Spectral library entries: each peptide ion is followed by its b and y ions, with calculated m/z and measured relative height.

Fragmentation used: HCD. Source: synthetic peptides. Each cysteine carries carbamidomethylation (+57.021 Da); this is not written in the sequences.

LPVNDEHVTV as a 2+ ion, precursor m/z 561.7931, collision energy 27
1009.495;12 (y9)
912.442;18 (y8)
904.452;18 (b8)
813.374;17 (y7)
805.384;26 (b7)
699.331;3 (y6)
668.325;4 (b6)
584.304;4 (y5)
539.282;6 (b5)
505.251;100 (y9++)
503.254;44 (b9++)
456.725;3 (y8++)
455.261;3 (y4)
452.730;29 (b8++)
424.255;1 (b4)
403.196;35 (b7++)
318.202;3 (y3)
310.213;4 (b3)
219.134;34 (y2)
211.144;14 (b2)
118.086;2 (y1)
110.071;2 (immonium H)

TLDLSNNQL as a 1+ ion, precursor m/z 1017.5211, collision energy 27
886.427;75 (b8)
803.389;11 (y7)
758.368;66 (b7)
644.325;23 (b6)
575.278;40 (y5)
530.282;31 (b5)
488.246;30 (y4)
443.250;31 (b4)
374.203;34 (y3)
330.166;100 (b3)
260.160;23 (y2)
215.139;14 (b2)

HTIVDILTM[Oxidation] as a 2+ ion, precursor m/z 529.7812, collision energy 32
893.509;3 (b8)
792.461;16 (b7)
679.377;56 (b6)
566.293;54 (b5)
451.266;12 (b4)
447.258;5 (b8++)
380.185;6 (y3)
352.198;13 (b3)
267.101;100 (y2)
239.114;31 (b2)
166.053;97 (y1)